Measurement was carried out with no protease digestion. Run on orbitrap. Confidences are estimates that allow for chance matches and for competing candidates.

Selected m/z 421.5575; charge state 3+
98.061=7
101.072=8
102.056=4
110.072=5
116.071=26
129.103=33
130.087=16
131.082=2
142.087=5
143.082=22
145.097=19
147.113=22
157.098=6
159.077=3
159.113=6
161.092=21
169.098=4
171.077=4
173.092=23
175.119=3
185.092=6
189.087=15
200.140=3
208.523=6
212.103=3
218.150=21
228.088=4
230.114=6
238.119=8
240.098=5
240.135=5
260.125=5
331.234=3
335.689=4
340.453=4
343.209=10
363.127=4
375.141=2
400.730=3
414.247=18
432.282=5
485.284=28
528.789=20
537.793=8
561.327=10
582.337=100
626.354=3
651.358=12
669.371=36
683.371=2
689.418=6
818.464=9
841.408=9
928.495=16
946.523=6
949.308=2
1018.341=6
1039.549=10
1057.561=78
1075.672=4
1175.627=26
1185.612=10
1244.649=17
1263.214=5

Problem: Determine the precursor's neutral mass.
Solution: 1261.651 Da, obtained as 3 × (m/z − 1.00728).

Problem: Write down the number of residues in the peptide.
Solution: The peptide is 11 residues long.

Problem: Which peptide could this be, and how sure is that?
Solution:
1. STQQEKETIAK | 99%

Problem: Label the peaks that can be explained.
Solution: y9-NH3 = 1057.561, y1-H2O = 129.103, y10 = 1175.627, y1 = 147.113, y2 = 218.150, a2 = 161.092, y9-H2O++ = 528.789, y1-NH3 = 130.087, b2 = 189.087, y5 = 561.327, y7 = 818.464, Q immonium = 101.072, y9++ = 537.793, y6 = 689.418, y8 = 946.523, y4 = 432.282, b2-H2O = 171.077, E immonium = 102.056, y3 = 331.234, y2-H2O = 200.140, y7-H2O++ = 400.730

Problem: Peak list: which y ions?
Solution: y1, y2, y3, y4, y5, y6, y7, y8, y9 and y10.

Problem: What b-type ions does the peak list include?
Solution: b2.